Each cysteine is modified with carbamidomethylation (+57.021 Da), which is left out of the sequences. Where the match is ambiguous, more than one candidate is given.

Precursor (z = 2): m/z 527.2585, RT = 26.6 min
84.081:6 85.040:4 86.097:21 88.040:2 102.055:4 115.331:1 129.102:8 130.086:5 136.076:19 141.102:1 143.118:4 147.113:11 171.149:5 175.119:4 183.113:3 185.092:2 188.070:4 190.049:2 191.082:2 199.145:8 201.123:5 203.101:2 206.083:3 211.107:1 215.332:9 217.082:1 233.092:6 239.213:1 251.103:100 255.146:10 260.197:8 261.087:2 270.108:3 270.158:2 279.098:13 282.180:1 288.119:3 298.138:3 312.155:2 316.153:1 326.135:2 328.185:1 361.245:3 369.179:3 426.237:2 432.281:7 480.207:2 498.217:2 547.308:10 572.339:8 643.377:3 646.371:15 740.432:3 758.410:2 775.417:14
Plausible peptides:
#1 DYEVDATLK, 0.99
Elemental formula: C46H72N10O18 | Theoretical neutral mass: 1052.5026 Da | Precursor error: -0.2 ppm | Matched intensity: 68% | Cleavages seen: 7 of 8 | Protein match: Collagen alpha-2(I) chain (Col1a2, Q01149) | Protein positions: 1138-1146 | Organism: Mus musculus | Measured neutral mass: 1052.502 Da | Order taken from the database: D1-Y2
Marked peaks: y1 at 147.113, y2 at 260.197, y3 at 361.245, y4 at 432.281, y5 at 547.308, y6 at 646.371, y7 at 775.417, b2 at 279.098, y1-H2O at 129.102, y1-NH3 at 130.086, b2-H2O at 261.087, a1 at 88.040, a2 at 251.103, int(DAT-H2O) at 270.108, int(DAT) at 288.119, K-NH3 immonium at 84.081, L/I immonium at 86.097, E immonium at 102.055, Y immonium at 136.076

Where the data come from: The origin of the sample is Mus musculus. Proteins were subjected to digestion with trypsin. Run on Q Exactive HF.